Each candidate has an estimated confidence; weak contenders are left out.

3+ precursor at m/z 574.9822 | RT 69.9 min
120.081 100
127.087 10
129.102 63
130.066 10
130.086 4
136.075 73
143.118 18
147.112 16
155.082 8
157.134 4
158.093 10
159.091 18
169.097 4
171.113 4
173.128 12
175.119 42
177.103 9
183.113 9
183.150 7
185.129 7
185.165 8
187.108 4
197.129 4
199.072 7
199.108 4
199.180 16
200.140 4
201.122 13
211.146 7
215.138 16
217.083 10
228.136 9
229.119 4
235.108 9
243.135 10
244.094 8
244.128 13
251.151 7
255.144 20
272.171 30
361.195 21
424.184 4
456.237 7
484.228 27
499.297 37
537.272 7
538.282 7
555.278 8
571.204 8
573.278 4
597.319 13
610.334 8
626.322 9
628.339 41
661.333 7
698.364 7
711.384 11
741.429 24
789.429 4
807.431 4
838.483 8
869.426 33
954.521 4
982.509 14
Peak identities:
120.08  immonium F
143.12  int GL-CO
158.09  y1-NH3
171.11  int GL
175.12  y1
183.15  int IP-CO
197.13  int IT-H2O
200.14  int NI-CO
211.15  int IP
215.14  int IT
228.14  int NI
243.14  int LE
244.09  int EN
251.15  int HI
255.14  y2-NH3
272.17  y2
456.24  a4
484.23  b4
499.30  y4
597.32  b5
610.33  y5-H2O
628.34  y5
661.33  b13-NH3++
698.36  b6
741.43  y6
789.43  y15-NH3++
869.43  b9
954.52  a10
982.51  b10
Candidate peptides:
  [+57.0215]-AFAHITGGGLLENIPR: 60%
  AFAH[+57.0215]ITGGGLLENIPR: 10%
  something else: 30%

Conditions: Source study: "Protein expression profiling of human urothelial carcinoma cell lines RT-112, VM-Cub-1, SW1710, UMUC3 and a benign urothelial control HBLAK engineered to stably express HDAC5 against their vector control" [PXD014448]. The biological source of the sample is Homo sapiens. Sample details: strain: RT-112; material: cultured cells; genotype: HDAC5 overexpression (lentiviral); health: urothelial carcinoma; medium: DMEM GlutaMAX with 10% fetal calf serum. enzyme=trypsin. Instrument used: Q Exactive. Fragmentation used: HCD.